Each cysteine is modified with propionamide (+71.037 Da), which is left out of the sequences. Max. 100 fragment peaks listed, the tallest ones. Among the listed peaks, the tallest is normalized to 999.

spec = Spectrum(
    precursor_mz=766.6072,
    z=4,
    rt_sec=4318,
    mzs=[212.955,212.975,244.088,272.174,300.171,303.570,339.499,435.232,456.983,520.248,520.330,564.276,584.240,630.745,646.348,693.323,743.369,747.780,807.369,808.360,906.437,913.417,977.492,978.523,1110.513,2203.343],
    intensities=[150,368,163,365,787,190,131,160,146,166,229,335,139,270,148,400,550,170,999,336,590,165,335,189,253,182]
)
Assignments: 435.232 is y3 +M(ox)IR, 693.323 is y5 +EE, 807.369 is y6 +N, 906.437 is y7 +V, 1110.513 is y9 +GF, 300.171 is b2 +LW, 564.276 is b4 +YT, 977.492 is b8, 913.417 is b15 2+, 272.174 is a2, 244.088 is internal-NE
Proposed peptide: LWYTVDKAPEAWDYSQGFVNEEM(ox)IR
Estimated probability: 0.90
Mods: oxidation on M23; Elemental formula: C140H199N33O43S; Error: -4.0 ppm; Intensity explained: 58%; From protein: NADH-cytochrome b5 reductase 3 (CYB5R3, P07514); Protein's organism: Bos taurus

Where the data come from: In terms of species, the sample is from Bos taurus. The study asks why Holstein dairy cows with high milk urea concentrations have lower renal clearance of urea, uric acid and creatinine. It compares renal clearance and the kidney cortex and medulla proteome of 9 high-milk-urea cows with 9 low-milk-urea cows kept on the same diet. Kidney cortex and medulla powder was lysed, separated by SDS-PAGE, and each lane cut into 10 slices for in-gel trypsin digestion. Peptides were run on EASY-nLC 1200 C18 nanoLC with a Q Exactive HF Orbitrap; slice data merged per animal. Conditions of this sample: strain: German Holstein; material: kidney cortex and medulla; medium: total mixed ration, 15% crude protein. The protease used was trypsin. Data acquired on Q Exactive HF.